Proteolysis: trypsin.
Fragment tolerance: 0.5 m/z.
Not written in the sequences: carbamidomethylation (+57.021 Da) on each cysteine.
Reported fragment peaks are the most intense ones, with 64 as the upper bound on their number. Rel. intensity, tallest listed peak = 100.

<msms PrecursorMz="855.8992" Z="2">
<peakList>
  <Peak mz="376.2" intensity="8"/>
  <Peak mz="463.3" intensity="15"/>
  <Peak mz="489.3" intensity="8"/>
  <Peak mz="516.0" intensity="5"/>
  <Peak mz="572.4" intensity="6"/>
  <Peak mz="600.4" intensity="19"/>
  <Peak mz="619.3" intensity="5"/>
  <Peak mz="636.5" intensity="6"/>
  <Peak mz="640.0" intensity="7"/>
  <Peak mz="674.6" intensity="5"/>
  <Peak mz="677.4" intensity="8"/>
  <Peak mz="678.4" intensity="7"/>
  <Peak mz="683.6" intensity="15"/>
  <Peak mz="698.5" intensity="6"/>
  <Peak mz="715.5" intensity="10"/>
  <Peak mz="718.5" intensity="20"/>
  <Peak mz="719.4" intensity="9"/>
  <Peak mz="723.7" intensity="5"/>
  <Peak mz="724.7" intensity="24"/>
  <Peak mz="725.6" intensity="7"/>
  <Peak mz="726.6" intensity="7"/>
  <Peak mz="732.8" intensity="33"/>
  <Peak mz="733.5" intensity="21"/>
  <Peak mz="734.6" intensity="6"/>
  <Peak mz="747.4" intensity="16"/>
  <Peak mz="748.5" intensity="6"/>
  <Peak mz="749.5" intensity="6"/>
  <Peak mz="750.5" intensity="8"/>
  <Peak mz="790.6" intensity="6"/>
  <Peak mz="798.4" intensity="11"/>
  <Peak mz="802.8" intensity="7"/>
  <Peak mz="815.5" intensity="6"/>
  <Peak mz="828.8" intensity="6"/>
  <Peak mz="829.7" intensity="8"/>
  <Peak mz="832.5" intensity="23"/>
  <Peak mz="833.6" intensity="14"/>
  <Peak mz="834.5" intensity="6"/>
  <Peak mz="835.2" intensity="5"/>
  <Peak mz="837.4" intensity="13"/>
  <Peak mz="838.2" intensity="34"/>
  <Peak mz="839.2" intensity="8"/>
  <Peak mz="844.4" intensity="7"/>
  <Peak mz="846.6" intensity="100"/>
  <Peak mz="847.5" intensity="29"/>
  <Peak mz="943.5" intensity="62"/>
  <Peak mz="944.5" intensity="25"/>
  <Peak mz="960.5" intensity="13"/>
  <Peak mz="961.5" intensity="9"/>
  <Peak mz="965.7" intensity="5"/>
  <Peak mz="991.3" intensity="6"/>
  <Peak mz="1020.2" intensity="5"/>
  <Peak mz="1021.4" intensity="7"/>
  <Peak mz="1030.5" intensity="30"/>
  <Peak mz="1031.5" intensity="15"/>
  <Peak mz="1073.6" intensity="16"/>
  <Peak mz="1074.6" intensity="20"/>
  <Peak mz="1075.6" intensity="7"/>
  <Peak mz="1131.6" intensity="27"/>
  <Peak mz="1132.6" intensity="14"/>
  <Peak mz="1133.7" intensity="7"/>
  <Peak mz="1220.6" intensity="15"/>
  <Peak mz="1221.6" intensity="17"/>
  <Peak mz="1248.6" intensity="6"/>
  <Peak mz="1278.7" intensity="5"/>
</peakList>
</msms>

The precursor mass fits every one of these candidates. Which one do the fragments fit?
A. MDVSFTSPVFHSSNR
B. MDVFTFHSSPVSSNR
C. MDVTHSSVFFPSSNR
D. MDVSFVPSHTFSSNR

Candidate A. Ion types: b and y; matched: 15 for A, 8 for B, 6 for C and 9 for D.

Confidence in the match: 99%
Fragment assignments:
mz,ion
376.2,y3
463.3,y4
600.4,y5
747.4,y6
943.5,y8
1030.5,y9
516.0,y9++
1131.6,y10
1278.7,y11
640.0,y11++
683.6,y12++
732.8,y13++
790.6,y14++
1248.6,b11
1220.6,a11
748.5,y6 M+1
944.5,y8 M+1
1031.5,y9 M+1
1132.6,y10 M+1